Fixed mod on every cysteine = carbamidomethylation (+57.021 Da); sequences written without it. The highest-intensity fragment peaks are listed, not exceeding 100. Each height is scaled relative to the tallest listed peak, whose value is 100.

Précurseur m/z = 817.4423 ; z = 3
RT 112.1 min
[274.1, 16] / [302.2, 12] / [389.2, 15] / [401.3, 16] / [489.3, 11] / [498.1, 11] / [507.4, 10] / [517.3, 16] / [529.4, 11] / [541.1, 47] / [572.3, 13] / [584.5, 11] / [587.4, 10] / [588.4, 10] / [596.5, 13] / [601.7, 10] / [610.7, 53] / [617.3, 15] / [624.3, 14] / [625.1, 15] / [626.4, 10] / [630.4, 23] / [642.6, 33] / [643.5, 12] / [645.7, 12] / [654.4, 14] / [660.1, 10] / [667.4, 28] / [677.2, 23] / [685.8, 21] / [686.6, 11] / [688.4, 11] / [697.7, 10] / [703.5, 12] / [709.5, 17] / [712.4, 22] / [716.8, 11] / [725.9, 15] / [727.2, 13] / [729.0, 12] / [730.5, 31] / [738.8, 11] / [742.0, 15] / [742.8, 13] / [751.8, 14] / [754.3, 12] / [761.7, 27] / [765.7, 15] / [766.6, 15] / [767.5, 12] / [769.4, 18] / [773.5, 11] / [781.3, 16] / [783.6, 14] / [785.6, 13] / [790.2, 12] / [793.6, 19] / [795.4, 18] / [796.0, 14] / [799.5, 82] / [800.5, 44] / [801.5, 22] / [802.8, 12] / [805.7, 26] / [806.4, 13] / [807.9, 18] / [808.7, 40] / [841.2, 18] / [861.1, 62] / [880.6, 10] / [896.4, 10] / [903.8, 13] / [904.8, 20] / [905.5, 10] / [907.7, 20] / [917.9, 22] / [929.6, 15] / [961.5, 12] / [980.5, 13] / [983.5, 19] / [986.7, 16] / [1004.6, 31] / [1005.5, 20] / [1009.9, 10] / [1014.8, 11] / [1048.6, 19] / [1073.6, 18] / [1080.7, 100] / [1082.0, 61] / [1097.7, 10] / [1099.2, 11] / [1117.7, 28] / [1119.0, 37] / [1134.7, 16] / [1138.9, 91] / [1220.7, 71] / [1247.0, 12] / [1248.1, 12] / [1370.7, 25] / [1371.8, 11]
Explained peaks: 401.3 (y3 +LLR); 529.4 (y4 +Q); 642.6 (y5 +L); 1080.7 (y9); 541.1 (y9²⁺); 761.7 (y13²⁺); 861.1 (y15²⁺ +AQ); 917.9 (y16²⁺ +L); 617.3 (b6); 730.5 (b7 +L); 929.6 (b9 +AQ); 1370.7 (b13); 685.8 (b13²⁺); 961.5 (b18²⁺); 1082.0 (b20²⁺ +QL); 1138.9 (b21²⁺ +L); 712.4 (b7-H2O); 643.5 (y5 M+1); 1371.8 (b13 M+1)
Top candidate: QASQAMLAQANQQPQNVLQLLR
Probability: 0.90
Next best: none close
Modified residues: none
Calculated mass: 2449.2860 Da
Precursor mass error: +7.8 ppm
Intensity explained: 31%
Cleavages seen: 9 of 21
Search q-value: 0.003
Specificity: one end was not made by the enzyme

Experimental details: In terms of species, the sample is from Bacillus subtilis subsp. subtilis str. 168. Conditions of this sample: strain: 168 trp+; material: cells; extract: trypsin digest; method: LTQ Orbitrap Elite, CID. Proteolytic enzyme: trypsin. The fragmentation method was CID. Fragment masses are of low resolution, good to about 0.5 m/z.